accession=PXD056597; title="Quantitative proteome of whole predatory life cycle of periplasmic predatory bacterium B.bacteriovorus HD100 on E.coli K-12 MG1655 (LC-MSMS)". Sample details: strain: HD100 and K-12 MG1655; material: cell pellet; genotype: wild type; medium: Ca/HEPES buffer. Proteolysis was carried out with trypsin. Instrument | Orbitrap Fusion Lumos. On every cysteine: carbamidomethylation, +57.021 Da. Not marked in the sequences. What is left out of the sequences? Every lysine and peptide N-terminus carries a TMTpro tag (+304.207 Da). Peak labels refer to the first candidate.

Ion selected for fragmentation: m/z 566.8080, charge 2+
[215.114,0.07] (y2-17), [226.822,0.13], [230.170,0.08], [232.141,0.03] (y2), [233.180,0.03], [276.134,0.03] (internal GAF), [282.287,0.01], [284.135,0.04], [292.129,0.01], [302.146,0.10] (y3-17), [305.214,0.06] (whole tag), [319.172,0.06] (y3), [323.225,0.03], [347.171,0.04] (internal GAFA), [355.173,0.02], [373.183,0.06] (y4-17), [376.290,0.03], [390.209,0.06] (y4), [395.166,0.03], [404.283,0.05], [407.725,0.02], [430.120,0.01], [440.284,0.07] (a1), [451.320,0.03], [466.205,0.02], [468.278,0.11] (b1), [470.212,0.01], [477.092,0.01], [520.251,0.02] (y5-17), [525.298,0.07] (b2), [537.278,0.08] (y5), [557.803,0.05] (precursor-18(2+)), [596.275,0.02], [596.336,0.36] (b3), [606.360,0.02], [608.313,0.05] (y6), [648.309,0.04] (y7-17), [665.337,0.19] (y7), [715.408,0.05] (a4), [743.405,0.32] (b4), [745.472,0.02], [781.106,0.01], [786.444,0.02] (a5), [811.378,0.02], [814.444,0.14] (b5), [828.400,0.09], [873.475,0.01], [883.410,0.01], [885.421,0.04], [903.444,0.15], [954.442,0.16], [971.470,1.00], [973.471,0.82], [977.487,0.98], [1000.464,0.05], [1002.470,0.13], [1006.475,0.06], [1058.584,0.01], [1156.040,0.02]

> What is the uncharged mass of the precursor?
1131.601 Da, which is the difference m/z − 1.00728 multiplied by 2.

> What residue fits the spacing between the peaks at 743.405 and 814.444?
The two peaks differ by 71.039; this matches alanine (A), residue mass 71.037.

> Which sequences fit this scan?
{"YGAFASGR": "99%"}

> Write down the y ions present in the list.
y2, y3, y4, y5, y6 and y7.

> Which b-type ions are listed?
b1, b2, b3, b4 and b5.

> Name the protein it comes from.
Uncharacterized protein (Bd0827, Q6MPM1), residues 169 to 176.